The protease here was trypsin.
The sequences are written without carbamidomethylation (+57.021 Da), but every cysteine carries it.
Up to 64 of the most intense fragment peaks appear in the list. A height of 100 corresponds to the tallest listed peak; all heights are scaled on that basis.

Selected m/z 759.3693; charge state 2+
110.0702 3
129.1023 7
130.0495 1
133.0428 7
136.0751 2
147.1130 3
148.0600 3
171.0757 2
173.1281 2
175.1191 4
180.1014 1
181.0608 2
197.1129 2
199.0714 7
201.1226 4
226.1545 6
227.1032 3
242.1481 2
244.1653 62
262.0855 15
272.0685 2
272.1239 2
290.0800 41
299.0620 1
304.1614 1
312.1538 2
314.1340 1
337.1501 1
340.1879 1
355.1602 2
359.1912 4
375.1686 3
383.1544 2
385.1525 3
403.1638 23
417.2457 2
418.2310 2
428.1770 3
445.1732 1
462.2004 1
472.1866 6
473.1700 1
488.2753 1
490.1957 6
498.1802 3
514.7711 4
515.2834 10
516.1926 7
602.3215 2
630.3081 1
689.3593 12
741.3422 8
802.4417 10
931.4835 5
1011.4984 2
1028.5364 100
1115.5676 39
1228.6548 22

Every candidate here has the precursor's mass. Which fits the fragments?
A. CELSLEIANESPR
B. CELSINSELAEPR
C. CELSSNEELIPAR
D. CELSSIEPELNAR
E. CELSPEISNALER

E
Count of matched b and y ions: 8 for A, 8 for B, 8 for C, 9 for D and 14 for E.

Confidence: 99%
Peak assignments: a1 (133.0428) | int. LS-CO (173.1281) | y1 (175.1191) | int. LS (201.1226) | int. PE (227.1032) | a2 (262.0855) | b2-H2O (272.0685) | b2 (290.0800) | y2 (304.1614) | int. SPE (314.1340) | int. PEI (340.1879) | a3 (375.1686) | b3-H2O (385.1525) | b3 (403.1638) | y3 (417.2457) | a4 (462.2004) | b4-H2O (472.1866) | b4 (490.1957) | y9++ (514.7711) | y5 (602.3215) | y6 (689.3593) | y7 (802.4417) | y8 (931.4835) | y9 (1028.5364) | y10 (1115.5676) | y11 (1228.6548)